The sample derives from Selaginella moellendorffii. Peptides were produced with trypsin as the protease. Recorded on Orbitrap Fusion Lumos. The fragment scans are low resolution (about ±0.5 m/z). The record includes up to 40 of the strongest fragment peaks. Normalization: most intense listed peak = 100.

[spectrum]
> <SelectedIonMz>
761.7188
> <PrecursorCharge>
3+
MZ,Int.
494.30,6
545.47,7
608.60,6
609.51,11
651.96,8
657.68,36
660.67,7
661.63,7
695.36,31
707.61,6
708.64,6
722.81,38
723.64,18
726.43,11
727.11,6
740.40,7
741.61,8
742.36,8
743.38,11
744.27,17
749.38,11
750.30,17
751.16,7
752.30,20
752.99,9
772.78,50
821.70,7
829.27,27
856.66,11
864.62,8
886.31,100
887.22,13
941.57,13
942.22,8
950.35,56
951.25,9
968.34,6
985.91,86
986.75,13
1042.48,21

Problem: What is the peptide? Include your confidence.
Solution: EAIAQNIVMDVDKPVDQNQR
Confidence in the match: 99%

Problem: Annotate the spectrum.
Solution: 886.31 [y15^2], 985.91 [y17^2], 950.35 [y16^2], 772.78 [y13^2], 722.81 [y12^2], 657.68 [y11^2 or y17^3], 695.36 [y18^3], 829.27 [y14^2], 1042.48 [y18^2], 856.66 [y7], 742.36 [y6-NH3], 545.47 [y4], 740.40 [b7]